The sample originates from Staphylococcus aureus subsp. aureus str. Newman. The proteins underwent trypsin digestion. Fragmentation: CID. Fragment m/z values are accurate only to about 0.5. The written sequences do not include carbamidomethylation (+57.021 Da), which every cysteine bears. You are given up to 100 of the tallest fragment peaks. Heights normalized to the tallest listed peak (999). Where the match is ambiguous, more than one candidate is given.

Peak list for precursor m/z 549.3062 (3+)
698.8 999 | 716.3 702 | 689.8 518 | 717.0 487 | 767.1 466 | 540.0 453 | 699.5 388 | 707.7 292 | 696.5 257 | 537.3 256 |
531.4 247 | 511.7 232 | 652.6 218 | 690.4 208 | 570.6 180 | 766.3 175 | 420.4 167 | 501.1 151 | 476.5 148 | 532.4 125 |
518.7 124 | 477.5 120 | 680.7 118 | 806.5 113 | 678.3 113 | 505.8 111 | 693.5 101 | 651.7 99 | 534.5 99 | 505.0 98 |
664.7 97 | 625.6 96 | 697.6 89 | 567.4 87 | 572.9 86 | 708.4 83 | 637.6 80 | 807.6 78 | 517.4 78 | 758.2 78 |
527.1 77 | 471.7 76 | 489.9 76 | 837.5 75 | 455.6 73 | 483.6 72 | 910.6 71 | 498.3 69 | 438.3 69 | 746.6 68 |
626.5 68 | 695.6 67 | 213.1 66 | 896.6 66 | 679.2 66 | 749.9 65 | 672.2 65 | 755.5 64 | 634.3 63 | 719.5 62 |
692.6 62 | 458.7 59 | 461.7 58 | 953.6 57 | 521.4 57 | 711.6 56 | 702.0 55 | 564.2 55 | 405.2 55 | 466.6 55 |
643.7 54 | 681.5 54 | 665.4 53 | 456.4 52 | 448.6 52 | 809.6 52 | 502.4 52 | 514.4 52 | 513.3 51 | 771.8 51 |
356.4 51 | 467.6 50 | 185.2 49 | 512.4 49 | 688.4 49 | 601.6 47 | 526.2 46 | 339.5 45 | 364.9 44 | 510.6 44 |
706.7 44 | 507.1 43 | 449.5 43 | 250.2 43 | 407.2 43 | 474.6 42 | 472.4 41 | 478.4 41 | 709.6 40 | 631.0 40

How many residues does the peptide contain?
It has 13 residues.

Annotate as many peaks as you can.
* 250.2 = b2
* 420.4 = y3-H2O
* 438.3 = y3
* 511.7 = y12+++
* 531.4 = b9-H2O++
* 540.0 = b9++
* 567.4 = y4
* 570.6 = y9++
* 678.3 = b11++ or y5-H2O
* 693.5 = b5
* 696.5 = y5
* 697.6 = y5 13C
* 698.8 = y11++
* 767.1 = y12++
* 809.6 = y6
* 837.5 = b7
* 896.6 = y7
* 953.6 = y8

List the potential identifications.
IK(+8.01)EQWGSLEEFK(+8.01)K(+8.01) [0.99]

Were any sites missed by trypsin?
Zero.

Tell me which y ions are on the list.
y3, y4, y5, y6, y7, y8, y9, y11 and y12.

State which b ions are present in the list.
b2, b5, b7 and b9.

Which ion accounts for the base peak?
The signal at m/z 698.8 is annotated y11++: the last 11 residues (EQWGSLEEFKK), charge 2+.